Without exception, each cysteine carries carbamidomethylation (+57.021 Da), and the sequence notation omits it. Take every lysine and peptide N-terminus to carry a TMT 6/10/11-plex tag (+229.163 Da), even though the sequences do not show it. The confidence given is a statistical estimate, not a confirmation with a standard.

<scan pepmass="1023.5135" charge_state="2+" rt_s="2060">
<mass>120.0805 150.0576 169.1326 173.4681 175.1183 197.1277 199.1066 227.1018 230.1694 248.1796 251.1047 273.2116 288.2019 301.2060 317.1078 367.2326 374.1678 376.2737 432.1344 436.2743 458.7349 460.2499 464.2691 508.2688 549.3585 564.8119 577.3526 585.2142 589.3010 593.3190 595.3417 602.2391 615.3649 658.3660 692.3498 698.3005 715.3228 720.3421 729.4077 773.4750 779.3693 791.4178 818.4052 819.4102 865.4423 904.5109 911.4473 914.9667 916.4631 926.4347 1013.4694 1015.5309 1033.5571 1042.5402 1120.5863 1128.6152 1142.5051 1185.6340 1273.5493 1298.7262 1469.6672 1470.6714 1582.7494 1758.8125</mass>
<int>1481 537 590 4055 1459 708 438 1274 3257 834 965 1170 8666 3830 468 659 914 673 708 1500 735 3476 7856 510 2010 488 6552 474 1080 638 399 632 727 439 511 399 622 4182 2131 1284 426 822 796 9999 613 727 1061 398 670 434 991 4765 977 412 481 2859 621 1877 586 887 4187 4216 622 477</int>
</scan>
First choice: AYLPVMESFGFN(deam)GDLR, 95%
Mods: deamidation on N12
Bonds covered: 11 of 15
Protein match: Elongation factor 2 (CTHT_0033570, G0S5T7)
Residues: 772-787
Observed mass: 2045.012 Da
Order not fixed by the main ion series: P4-V5, G10-N12, G13-D14
Peaks accounted for: y1 = 175.1183; y2 = 288.2019; y4 = 460.2499; y7 = 779.3693; y8 = 926.4347; y9 = 1013.4694; y10 = 1142.5051; y11 = 1273.5493; y13 = 1469.6672; y14 = 1582.7494; b1 = 301.2060; b2 = 464.2691; b3 = 577.3526; b5 = 773.4750; b6 = 904.5109; b7 = 1033.5571; b8 = 1120.5863; b14 = 1758.8125; a1 = 273.2116; a2 = 436.2743; a3 = 549.3585; int(PV-28) = 169.1326; int(PV) = 197.1277; Imm-F = 120.0805; tag ion = 230.1694; y13 iso1 = 1470.6714

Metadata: Organism of origin: Thermochaetoides thermophila. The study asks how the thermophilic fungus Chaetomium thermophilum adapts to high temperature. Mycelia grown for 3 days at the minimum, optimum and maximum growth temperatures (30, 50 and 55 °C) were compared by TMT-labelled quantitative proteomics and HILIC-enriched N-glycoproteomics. The digestion used trypsin. Which instrument and fragmentation? Q Exactive Plus and HCD.